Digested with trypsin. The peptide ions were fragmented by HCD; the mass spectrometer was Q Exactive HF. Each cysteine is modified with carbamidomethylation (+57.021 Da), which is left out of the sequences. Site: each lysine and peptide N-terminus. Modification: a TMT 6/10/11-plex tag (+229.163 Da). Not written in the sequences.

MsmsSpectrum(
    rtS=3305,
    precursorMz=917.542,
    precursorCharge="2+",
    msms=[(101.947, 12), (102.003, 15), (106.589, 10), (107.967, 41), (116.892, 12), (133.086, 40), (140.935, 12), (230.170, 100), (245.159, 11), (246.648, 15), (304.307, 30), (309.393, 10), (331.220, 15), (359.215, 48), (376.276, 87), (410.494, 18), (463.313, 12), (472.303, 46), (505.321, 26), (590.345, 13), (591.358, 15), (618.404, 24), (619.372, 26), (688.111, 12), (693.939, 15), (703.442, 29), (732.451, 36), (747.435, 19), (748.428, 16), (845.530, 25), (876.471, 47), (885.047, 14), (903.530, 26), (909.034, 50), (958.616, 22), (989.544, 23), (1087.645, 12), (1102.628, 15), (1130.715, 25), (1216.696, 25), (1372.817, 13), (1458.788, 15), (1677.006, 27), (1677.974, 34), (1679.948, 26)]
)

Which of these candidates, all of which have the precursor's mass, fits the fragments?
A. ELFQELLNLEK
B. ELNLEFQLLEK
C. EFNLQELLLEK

Chosen: A (ELFQELLNLEK).

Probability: 99%
Fragment ions: 230.17 whole tag, 331.22 a1, 359.22 b1, 376.28 y1, 472.30 b2, 505.32 y2, 618.40 y3, 619.37 b3, 732.45 y4, 747.44 b4, 845.53 y5, 876.47 b5, 909.03 precursor-NH3++, 958.62 y6, 989.54 b6, 1087.65 y7, 1102.63 b7, 1216.70 b8, 1458.79 b10